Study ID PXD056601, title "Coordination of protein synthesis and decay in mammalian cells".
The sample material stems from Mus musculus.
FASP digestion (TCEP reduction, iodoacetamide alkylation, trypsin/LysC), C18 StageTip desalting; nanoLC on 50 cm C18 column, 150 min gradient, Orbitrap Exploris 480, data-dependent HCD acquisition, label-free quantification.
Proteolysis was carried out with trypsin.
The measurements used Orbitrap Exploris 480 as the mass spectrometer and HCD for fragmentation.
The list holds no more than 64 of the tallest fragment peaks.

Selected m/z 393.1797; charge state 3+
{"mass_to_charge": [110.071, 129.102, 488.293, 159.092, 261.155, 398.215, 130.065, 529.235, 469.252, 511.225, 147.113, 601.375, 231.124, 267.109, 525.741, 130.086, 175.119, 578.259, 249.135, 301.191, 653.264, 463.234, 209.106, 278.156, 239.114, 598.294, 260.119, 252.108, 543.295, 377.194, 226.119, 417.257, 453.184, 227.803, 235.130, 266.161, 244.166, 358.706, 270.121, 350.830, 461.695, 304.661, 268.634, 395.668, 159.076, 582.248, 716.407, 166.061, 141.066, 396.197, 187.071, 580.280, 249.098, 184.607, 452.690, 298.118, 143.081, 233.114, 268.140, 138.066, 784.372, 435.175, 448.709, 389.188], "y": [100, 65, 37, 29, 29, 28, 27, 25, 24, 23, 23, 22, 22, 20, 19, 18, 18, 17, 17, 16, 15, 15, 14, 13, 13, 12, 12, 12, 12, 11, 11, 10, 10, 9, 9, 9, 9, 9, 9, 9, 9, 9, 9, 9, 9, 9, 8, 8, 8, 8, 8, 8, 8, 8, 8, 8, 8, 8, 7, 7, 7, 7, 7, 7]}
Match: ERQDADGQMK
Match confidence: very high
Next best: none
Molecular formula: C45H76N16O19S; Matched intensity: 22%; Cleavages seen: 5 of 9; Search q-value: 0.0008; Taxon: Mus musculus
Fragment annotation: 129.102 -> y1-H2O, 130.086 -> y1-NH3, 147.113 -> y1, 268.140 -> b2-H2O, 278.156 -> y2, 389.188 -> y3-NH3, 396.197 -> b3-H2O, 463.234 -> y4, 511.225 -> b4-H2O, 529.235 -> b4, 578.259 -> y5
Probable second peptide in the scan: KHEWEAHNK [z=3] - 261.155 -> y2, 266.161 -> b2, 398.215 -> y3, 469.252 -> y4, 598.294 -> y5, 784.372 -> y6